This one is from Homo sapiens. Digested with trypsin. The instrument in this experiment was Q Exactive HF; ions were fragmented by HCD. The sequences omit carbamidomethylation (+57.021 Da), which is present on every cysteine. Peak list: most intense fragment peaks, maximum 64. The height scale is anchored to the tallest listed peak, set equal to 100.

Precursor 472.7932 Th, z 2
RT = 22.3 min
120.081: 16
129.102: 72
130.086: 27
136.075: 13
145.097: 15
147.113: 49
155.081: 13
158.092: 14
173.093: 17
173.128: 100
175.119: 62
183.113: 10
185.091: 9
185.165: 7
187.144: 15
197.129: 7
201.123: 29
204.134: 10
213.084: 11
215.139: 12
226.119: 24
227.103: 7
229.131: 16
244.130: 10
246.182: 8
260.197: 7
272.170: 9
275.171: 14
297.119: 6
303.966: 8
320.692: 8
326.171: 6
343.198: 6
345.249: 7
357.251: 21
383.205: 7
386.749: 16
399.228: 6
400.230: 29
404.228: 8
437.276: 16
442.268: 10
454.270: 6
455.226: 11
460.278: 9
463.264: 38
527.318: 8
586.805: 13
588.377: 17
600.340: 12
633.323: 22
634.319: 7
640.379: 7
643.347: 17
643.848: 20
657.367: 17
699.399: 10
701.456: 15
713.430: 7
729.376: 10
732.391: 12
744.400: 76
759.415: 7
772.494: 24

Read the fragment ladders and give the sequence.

Precursor: m/z 472.7932; charge: 2+; neutral mass: 943.572 Da.

y ladder from the C-terminus, baseline water + proton = 19.018:
y1 147.113: +128.095 = K
y2 246.182: +99.069 = V
y3 345.249: +99.067 = V
y4 460.278: +115.029 = D
y5 588.377: +128.099 = K
y6 701.456: +113.079 = L/I
y7 772.494: +71.038 = A
What is left from the last y ion to MH+: 172.09 = a mass that would fit A + T

b fragments, read from the N-terminus, starting with one proton (1.007):
b2 173.093: +172.086 = a mass that would fit A + T
b3 244.130: +71.037 = A
b 600.340: +356.210 = an unresolved gap
b 699.399: +99.059 = V
Subtract the last b ion from the whole peptide (MH+, less water): 227.17 = a mass that would fit K + V

Together the steps give {172.086}ALKDVVK, with each open stretch written as its mass. L is written for L/I.

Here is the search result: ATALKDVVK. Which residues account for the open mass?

The gap of 172.086 is AT, calculated 172.085.
The peptide's calculated mass is 943.570 Da.

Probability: 99%
Assignments: y1-H2O = 129.10 | y1 = 147.11 | y1-NH3 = 130.09 | y7 = 772.49 | b3-H2O = 226.12 | y5 = 588.38 | b2 = 173.09 | y8 2+ = 437.28 | y7 2+ = 386.75 | y6 = 701.46 | a2 = 145.10 | b2-H2O = 155.08 | b6 = 600.34 | b3 = 244.13 | b7 = 699.40 | y4-H2O = 442.27 | y4 = 460.28 | y2 = 246.18 | y3 = 345.25 | int KDV = 343.20